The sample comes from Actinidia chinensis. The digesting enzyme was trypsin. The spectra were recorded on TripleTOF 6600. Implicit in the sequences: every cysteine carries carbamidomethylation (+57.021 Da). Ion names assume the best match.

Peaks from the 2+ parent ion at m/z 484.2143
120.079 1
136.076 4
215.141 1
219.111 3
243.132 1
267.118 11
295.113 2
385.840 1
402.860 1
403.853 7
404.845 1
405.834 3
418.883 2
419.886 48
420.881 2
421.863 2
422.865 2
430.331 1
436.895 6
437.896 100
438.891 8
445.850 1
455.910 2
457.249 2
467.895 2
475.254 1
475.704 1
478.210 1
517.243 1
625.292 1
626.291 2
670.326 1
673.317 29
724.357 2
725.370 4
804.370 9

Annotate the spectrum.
[(120.079, "Imm-F"), (136.076, "Imm-Y"), (267.118, "a2"), (295.113, "b2"), (457.249, "y3"), (475.704, "p-NH3²⁺"), (673.317, "y5"), (804.370, "y6")]

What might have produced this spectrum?
YMSEFYK (90%)